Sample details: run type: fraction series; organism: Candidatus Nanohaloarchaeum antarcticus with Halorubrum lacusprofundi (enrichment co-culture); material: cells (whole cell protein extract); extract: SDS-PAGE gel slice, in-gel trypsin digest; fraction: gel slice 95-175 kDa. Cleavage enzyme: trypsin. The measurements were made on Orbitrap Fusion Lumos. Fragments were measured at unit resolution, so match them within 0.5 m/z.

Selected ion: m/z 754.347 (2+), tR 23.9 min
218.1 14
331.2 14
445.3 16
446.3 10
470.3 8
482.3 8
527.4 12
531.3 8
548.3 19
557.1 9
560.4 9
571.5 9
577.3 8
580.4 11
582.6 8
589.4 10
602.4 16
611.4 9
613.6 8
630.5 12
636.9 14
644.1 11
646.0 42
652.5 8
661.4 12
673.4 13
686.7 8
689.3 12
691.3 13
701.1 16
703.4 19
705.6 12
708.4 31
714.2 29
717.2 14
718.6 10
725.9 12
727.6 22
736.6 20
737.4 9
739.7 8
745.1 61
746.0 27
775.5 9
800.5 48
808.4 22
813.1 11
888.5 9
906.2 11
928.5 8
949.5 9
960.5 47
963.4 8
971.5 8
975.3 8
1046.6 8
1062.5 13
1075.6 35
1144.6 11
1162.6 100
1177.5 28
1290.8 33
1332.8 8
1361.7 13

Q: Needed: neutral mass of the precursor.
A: The value is 1506.679 Da, the product of (m/z − 1.00728) and 2.

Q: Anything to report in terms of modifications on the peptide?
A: Yes. Modification(s): carbamidomethylation on C2 and carbamidomethylation on C6.

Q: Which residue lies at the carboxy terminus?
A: Lysine [K].

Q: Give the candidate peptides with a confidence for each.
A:
* GC(cam)KSDC(cam)PTGVDLAK: confident

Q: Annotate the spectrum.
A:
218.1,b2+ or y2+
331.2,y3+
446.3,y4+
527.4,y5-H2O+
531.3,b5-NH3+
548.3,b5+
589.4,b11++
602.4,y6+
646.0,y12++ or b12++
691.3,b6-NH3+
703.4,y7+
708.4,b6+
725.9,y13++
745.1,parent-H2O++
800.5,y8+
960.5,y9+
963.4,b9+
1062.5,b10+
1075.6,y10+
1144.6,y11-H2O+
1162.6,y11+
1177.5,b11+
1290.8,y12+
1361.7,b13+

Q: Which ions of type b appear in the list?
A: b5, b6, b9, b10, b11 and b13.

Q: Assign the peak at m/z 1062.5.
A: Ion: b10+. m/z: 1062.5. Corresponds to the first 10 residues (GCKSDCPTGV), charge 1+.

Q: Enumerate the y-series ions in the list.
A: y3, y4, y6, y7, y8, y9, y10, y11, y12 and y13.

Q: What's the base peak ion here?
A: The ion y11+ gives the peak at m/z 1162.6; it corresponds to the last 11 residues (SDCPTGVDLAK), charge 1+.